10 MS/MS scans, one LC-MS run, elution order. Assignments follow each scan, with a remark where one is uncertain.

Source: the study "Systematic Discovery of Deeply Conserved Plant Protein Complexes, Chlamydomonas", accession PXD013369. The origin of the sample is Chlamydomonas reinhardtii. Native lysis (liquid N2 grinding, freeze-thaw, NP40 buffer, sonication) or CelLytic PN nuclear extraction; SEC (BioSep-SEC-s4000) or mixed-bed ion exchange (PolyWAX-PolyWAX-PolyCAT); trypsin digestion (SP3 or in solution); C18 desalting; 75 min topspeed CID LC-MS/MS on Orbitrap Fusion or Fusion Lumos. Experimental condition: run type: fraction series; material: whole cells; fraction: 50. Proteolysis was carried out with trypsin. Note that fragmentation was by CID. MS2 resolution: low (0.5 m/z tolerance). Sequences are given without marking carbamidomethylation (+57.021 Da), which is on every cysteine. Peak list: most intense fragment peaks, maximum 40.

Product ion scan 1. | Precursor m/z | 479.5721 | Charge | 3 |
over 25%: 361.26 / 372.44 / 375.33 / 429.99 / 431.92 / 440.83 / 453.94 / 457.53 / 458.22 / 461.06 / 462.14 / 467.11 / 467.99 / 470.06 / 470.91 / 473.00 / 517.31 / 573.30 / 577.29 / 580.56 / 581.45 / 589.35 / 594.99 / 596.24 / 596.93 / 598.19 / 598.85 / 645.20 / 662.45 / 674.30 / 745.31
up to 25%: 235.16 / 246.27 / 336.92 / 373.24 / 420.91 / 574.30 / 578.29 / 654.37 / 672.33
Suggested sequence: unassigned

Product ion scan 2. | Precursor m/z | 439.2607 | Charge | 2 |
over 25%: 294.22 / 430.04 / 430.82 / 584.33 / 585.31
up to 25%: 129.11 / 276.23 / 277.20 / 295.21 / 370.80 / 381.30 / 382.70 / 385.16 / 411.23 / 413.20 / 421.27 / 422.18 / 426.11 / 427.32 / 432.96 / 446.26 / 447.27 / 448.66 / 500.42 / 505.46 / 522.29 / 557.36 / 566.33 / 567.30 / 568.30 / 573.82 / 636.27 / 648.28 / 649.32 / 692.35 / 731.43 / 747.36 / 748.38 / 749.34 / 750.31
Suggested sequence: KLNIDFK (0.90)
Modified residues: none; Formula: C41H68N10O11; Calculated monoisotopic mass: 876.5069 Da; Mass error: -0.1 ppm
Fragment matches: 129.11 (y1-H2O) | 276.23 (y2-H2O) | 294.22 (y2) | 430.04 (p-H2O^2+) | 522.29 (y4) | 566.33 (b5-H2O) | 567.30 (b5-NH3) | 568.30 (b5-NH3 13C) | 584.33 (b5) | 585.31 (b5 13C) | 636.27 (y5) | 749.34 (y6) | 750.31 (y6 13C)

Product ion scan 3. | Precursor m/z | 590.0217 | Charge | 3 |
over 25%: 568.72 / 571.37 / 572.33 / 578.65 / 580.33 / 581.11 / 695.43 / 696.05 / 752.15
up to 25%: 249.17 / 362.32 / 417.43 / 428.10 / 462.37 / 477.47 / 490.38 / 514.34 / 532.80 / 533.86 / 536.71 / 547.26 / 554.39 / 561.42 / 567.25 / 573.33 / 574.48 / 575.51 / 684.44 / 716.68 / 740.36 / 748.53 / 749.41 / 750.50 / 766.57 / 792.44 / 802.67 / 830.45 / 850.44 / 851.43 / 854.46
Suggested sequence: QHLPIILVNHLTLEK (0.90)
Modified residues: none; Formula: C82H138N22O21; Calculated monoisotopic mass: 1767.0407 Da; Mass error: +1.5 ppm
Fragment matches: 249.17 (b2-NH3) | 428.10 (y7^2+) | 477.47 (y8^2+) | 490.38 (y4) | 571.37 (b5-H2O) | 572.33 (b5-NH3) | 573.33 (b5-NH3 13C) | 684.44 (b6-H2O) | 695.43 (y12^2+) | 740.36 (y6) | 752.15 (y13^2+) | 802.67 (b14-H2O^2+) | 854.46 (y7)

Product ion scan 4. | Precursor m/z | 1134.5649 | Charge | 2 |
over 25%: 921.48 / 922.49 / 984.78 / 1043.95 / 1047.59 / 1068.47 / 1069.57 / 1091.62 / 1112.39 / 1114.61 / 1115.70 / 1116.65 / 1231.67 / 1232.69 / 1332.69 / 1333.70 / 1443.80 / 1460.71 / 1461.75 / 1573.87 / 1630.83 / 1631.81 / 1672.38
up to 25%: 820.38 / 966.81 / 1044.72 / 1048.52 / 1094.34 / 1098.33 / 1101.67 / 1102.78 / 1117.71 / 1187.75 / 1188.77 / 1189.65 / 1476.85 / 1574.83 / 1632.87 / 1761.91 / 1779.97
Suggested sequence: not identified

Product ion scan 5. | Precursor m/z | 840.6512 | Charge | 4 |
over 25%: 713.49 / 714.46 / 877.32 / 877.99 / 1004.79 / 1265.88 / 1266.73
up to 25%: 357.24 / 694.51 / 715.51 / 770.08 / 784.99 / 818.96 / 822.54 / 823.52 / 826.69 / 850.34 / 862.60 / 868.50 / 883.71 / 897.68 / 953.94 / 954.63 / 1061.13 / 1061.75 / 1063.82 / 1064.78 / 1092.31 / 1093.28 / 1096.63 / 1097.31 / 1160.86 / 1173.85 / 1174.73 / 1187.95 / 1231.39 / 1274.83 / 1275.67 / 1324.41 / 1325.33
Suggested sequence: FVLSAGHGSMFQYSMMHLTGYDSVPLDQIK (0.70)
Fragment matches: 713.49 (y6) | 714.46 (y6 13C) | 822.54 (b15^2+) | 883.71 (y23^3+) | 1063.82 (b19^2+) | 1092.31 (b20^2+) | 1173.85 (b21^2+) | 1231.39 (b22^2+) | 1265.88 (b23-H2O^2+) | 1274.83 (b23^2+) | 1324.41 (b24^2+ or y23^2+)

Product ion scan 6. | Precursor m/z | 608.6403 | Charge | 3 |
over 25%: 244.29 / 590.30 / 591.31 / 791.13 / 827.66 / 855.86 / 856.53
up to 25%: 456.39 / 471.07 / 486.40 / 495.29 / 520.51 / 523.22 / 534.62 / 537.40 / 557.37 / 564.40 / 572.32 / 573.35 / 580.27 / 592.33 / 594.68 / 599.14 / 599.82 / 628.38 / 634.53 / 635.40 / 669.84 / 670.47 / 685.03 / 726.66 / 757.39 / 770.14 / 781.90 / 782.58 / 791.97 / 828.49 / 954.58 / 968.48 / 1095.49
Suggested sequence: LQGGESQFASYVAELPK (0.75)
Fragment matches: 244.29 (y2) | 486.40 (y4) | 557.37 (y5) | 572.32 (b6) | 634.53 (b12^2+) | 669.84 (b13^2+) | 781.90 (b15-H2O^2+) | 791.13 (b15^2+) | 855.86 (y16^2+)

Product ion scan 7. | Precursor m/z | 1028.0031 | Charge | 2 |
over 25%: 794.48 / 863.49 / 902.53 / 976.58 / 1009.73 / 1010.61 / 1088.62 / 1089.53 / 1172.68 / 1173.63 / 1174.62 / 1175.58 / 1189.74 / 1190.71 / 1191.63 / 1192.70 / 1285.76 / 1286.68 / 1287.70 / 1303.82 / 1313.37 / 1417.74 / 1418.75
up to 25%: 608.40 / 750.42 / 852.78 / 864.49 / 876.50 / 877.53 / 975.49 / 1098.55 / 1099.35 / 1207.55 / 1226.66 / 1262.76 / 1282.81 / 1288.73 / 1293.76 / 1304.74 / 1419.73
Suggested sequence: no confident match

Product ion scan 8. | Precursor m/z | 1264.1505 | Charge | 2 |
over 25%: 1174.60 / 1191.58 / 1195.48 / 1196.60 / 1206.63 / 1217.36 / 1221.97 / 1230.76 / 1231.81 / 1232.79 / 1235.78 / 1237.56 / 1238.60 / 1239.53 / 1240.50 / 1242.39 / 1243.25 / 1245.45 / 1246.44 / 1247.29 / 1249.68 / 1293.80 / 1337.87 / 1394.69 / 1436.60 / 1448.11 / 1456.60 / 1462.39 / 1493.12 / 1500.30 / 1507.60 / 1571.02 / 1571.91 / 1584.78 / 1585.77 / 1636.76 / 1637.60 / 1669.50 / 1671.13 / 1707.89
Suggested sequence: no peptide assigned

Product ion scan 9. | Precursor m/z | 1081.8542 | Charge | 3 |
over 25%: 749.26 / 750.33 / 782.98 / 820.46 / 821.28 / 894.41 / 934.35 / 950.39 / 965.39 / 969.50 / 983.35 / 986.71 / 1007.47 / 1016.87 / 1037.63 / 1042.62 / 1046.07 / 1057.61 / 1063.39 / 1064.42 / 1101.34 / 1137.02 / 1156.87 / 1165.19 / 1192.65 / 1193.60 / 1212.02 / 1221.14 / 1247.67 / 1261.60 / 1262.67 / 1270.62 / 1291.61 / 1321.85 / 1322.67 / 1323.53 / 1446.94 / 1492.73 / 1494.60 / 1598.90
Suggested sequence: none found

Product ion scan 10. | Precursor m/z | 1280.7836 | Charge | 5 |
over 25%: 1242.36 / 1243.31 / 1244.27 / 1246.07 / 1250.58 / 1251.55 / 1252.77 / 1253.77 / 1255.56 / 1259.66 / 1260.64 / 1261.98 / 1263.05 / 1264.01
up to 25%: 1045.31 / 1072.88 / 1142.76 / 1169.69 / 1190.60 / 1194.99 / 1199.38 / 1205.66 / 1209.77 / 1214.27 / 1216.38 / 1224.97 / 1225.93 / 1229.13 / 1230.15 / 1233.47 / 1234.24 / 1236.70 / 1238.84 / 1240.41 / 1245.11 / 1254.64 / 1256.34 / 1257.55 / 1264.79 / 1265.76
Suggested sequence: not identified